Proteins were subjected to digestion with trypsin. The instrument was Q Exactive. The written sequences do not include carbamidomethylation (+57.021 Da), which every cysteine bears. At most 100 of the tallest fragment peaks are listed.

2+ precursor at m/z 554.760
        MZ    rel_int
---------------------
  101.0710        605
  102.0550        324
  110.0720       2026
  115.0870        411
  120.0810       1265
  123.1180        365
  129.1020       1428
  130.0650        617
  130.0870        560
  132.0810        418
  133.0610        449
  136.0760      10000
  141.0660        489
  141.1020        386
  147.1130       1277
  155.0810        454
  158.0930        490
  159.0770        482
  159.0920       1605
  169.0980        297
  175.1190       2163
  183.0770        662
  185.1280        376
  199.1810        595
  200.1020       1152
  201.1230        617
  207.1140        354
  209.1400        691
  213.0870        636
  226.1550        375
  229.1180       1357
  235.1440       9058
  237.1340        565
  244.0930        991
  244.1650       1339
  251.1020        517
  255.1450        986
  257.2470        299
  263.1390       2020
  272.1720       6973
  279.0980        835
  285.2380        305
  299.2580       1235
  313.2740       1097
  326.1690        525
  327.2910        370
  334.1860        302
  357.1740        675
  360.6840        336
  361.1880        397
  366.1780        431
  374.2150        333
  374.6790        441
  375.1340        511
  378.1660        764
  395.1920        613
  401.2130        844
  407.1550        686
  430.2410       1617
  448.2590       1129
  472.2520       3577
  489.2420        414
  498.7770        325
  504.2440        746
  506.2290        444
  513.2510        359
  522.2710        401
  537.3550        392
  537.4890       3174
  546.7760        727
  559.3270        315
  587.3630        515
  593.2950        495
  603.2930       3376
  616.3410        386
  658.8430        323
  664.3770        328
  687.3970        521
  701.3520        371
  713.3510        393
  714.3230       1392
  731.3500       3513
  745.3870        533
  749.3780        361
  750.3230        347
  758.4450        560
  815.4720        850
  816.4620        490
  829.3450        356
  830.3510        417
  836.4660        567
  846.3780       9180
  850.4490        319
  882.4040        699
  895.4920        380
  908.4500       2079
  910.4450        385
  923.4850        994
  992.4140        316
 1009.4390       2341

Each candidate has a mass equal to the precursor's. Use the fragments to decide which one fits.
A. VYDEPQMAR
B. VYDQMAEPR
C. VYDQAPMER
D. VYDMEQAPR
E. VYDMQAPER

The answer is VYDQMAEPR, option B.

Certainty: 0.99
Ion assignments: y1 +R at 175.1190, y2 +P at 272.1720, y3 +E at 401.2130, y4 +A at 472.2520, y5 +M at 603.2930, y6 +Q at 731.3500, y6^2 at 366.1780, y7 +D at 846.3780, y8 +Y at 1009.4390, b2 +VY at 263.1390, b3 +D at 378.1660, b4 +Q at 506.2290, y1-17 at 158.0930, y2-17 at 255.1450, y6-17 at 714.3230, y6-18^2 at 357.1740, y7-17 at 829.3450, y8-17 at 992.4140, a2 at 235.1440, DQ internal at 244.0930, YD-28 internal at 251.1020, YD internal at 279.0980, DQM internal at 375.1340, YDQ internal at 407.1550, imm Q at 101.0710, imm E at 102.0550, imm Y at 136.0760